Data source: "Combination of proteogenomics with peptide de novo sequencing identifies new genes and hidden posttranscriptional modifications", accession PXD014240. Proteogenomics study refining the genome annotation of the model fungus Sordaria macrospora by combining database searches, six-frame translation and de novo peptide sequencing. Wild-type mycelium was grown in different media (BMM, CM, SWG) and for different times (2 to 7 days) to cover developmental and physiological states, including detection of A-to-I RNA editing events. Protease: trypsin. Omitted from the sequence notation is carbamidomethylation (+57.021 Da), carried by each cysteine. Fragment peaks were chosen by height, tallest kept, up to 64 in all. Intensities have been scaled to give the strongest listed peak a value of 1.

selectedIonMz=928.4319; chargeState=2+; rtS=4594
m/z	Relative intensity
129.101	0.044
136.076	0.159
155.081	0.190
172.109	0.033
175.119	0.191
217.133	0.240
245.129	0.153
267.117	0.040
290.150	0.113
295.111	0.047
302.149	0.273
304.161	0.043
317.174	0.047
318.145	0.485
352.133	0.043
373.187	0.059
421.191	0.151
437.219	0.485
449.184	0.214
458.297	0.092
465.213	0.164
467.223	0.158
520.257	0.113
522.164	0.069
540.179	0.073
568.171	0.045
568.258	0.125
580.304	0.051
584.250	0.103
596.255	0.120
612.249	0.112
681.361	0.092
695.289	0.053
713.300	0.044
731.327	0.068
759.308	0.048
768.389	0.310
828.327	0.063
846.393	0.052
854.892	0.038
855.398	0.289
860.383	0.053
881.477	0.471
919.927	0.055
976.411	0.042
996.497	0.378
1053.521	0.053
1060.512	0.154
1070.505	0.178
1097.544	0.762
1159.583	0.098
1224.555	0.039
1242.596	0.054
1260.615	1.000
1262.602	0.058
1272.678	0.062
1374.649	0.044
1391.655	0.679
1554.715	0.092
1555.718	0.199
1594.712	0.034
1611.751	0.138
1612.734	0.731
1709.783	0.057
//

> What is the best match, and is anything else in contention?
1. FPGYMYTDLSTIYER (near certain, 99%)

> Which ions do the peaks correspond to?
[(136.076, "Imm-Y"), (155.081, "int PG"), (175.119, "y1"), (217.133, "a2"), (245.129, "b2"), (267.117, "int YM-CO"), (295.111, "int YM"), (302.149, "b3"), (304.161, "y2"), (318.145, "int PGY"), (352.133, "int GYM"), (437.219, "a4"), (449.184, "int PGYM"), (465.213, "b4"), (467.223, "y3"), (568.258, "a5"), (580.304, "y4"), (596.255, "b5"), (612.249, "int PGYMY"), (681.361, "y5"), (713.300, "int PGYMYT"), (731.327, "a6"), (759.308, "b6"), (768.389, "y6"), (846.393, "y14-NH3^2"), (854.892, "y14^2"), (881.477, "y7"), (919.927, "p-NH3^2"), (996.497, "y8"), (1097.544, "y9"), (1242.596, "y10-H2O"), (1260.615, "y10"), (1374.649, "y11-NH3"), (1391.655, "y11"), (1554.715, "y12"), (1594.712, "y13-NH3"), (1611.751, "y13")]

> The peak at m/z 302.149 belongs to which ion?
At m/z 302.149: b3, corresponding to the first 3 residues (FPG), charge 1+.